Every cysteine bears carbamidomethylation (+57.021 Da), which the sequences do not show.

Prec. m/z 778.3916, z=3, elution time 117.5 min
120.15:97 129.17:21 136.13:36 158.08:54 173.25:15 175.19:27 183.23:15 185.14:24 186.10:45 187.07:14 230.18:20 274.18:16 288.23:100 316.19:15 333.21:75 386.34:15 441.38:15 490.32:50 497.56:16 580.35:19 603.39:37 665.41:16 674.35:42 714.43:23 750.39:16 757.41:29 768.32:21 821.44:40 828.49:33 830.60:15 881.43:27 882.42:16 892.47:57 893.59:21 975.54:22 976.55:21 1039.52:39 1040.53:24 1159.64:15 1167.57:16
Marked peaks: y1 +R = 175.19; y2 +L = 288.23; y4 +SD = 490.32; y5 +L = 603.39; y6 +A = 674.35; y7 +M(ox) = 821.44; y8 +A = 892.47; y9 +F = 1039.52; y10 +Q = 1167.57; b2 +NA = 186.10; b3 +F = 333.21; b7 = 768.32; b8 +I = 881.43; b8 2+ = 441.38; b15 2+ = 830.60; b3-NH3 = 316.19; b7-H2O = 750.39; a2 = 158.08; immonium F = 120.15; immonium Y = 136.13; b8 iso1 = 882.42; y8 iso1 = 893.59; y9 iso1 = 1040.53
Proposed sequence: NAFYGSQILATQFAM(ox)ALSDLR
Probability correct: 0.99
Monoisotopic mass: 2332.1522 Da
Intensity explained: 73%
Bonds covered: 13 of 20
Protein match: Uncharacterized protein (SPN3US_0125, G5DEL8)
Position in protein: 53-73
Species: Salmonella phage
Observed mass: 2332.153 Da

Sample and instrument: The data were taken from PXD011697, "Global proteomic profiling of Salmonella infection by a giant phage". In terms of species, the sample is from Salmonella phage SPN3US. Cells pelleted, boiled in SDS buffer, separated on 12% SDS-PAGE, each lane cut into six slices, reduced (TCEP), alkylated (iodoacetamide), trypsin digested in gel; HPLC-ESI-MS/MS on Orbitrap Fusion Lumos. Experimental condition: material: cells; medium: M9CA medium with glucose. The peptides result from digestion with trypsin. Spectra were acquired on Orbitrap Fusion Lumos. MS2 resolution: low (0.5 m/z tolerance).